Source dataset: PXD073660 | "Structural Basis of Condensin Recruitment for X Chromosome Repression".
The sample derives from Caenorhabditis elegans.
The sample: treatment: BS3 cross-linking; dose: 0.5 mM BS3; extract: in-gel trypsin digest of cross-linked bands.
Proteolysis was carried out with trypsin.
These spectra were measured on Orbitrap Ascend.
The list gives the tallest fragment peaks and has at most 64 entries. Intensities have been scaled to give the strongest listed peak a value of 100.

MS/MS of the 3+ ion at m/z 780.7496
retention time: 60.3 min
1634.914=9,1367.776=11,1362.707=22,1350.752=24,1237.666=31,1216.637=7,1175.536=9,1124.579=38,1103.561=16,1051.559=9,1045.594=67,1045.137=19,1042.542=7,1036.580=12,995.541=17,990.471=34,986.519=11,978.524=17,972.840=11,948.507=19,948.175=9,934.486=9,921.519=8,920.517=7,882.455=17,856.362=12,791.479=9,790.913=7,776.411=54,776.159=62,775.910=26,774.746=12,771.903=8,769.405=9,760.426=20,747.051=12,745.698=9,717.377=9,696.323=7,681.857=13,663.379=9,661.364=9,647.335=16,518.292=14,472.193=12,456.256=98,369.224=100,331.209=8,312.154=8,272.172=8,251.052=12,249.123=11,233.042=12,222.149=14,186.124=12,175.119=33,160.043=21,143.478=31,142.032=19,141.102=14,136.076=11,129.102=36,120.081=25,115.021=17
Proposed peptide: K(+57.02)AIQYVFAPDVMEKDFLLR
Certainty: likely, 70%
Alternatives: something else (unlikely, 30%)
Neutral mass: 2339.227 Da
Marked peaks: {"120.081": "b2-18^2+", "136.076": "immonium Y", "175.119": "y1", "661.364": "b5", "663.379": "y5", "681.857": "y11^2+", "717.377": "y12^2+", "760.426": "b6", "774.746": "prec-18^3+", "790.913": "y13^2+", "791.479": "y6", "920.517": "y7", "921.519": "y7 iso1", "978.524": "b8", "1042.542": "y17^2+", "1051.559": "y8", "1362.707": "y11"}